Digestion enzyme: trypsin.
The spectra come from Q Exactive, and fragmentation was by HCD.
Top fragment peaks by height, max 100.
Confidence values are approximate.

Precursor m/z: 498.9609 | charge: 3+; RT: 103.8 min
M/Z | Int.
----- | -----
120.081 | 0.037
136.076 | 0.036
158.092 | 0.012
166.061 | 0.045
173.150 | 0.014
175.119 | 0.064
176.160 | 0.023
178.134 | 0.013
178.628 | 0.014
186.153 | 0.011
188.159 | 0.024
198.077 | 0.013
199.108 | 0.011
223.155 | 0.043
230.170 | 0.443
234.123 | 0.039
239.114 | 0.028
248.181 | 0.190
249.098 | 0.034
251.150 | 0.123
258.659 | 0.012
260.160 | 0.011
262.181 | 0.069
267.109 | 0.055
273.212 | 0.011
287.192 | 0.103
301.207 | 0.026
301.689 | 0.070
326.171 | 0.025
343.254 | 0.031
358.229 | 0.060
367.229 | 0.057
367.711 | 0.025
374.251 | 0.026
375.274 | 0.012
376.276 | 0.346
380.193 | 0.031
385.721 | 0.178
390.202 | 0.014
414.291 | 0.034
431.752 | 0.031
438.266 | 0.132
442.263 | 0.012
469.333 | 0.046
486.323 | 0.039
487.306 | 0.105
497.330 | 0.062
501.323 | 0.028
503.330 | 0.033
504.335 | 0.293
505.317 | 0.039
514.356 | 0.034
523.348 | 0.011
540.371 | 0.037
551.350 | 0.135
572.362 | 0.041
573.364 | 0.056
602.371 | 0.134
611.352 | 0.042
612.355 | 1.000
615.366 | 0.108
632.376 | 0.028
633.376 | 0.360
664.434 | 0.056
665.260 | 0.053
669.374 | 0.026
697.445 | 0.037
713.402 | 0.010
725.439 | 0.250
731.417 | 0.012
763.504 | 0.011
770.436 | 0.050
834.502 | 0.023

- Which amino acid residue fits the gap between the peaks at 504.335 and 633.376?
  The spacing comes out at 129.041. That corresponds to glutamate (E), residue mass 129.043.

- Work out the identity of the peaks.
  internal LH-CO at 223.155, intact tag at 230.170, internal HE-CO at 239.114, internal HE-H2O at 249.098, internal LH at 251.150, internal HE at 267.109, b_1 at 287.192, internal PLD at 326.171, y_1 at 376.276, internal LHE at 380.193, y_4++ at 385.721, b_6++ at 431.752, y_5++ at 442.263, a_3 at 469.333, y_2-H2O at 486.323, y_2-NH3 at 487.306, b_3 at 497.330, y_2 at 504.335, b_4 at 612.355, y_3-H2O at 615.366, y_3 at 633.376, a_5 at 697.445, b_5 at 725.439, y_4 at 770.436

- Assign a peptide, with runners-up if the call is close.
  [+229.1629]-GPLDLHEQK[+229.1629] - confident, 99%

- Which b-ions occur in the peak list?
  b1, b3, b4, b5 and b6.

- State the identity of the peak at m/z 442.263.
  At m/z 442.263 the ion is y_5++, which denotes the last 5 residues (LHEQK), charge 2+.